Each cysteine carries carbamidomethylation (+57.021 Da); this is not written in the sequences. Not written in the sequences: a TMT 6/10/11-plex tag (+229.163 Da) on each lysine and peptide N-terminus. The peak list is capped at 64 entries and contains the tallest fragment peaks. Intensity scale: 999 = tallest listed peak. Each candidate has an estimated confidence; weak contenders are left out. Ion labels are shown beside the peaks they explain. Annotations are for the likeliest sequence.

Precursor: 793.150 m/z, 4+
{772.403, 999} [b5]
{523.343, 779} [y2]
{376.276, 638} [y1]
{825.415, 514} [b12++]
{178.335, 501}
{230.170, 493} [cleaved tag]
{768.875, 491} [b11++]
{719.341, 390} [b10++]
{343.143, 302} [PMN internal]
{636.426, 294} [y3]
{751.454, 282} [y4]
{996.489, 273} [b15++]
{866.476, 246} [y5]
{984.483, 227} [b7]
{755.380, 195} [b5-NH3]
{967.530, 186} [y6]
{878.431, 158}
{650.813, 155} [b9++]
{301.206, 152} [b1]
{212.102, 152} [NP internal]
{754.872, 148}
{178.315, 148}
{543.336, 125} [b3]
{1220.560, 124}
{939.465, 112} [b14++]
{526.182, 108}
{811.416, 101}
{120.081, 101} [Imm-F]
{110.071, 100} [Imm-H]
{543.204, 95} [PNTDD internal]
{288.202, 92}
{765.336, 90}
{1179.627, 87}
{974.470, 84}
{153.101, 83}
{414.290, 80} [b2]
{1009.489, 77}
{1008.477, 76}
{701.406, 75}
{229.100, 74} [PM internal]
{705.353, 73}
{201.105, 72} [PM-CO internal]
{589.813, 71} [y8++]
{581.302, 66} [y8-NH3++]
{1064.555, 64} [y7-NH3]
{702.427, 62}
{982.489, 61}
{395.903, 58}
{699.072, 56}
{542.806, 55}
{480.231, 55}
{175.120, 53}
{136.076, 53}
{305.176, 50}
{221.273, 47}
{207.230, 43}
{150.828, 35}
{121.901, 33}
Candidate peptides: {"ALENDPDCRHVIPMNPNTDDLFK": "99%"}
PTMs: only the fixed ones
Calculated monoisotopic mass: 3168.5738 Da
Explained intensity: 74%
Cleavages seen: 17 of 22
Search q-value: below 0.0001
Source protein: Plastin-3 (PLS3, P13797)
Observed mass: 3168.571 Da

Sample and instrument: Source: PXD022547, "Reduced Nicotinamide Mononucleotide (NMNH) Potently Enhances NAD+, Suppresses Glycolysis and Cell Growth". organism=Homo sapiens. Sample conditions: material: cultured cells. Proteolysis was carried out with trypsin. Setup: Orbitrap Fusion Lumos, HCD.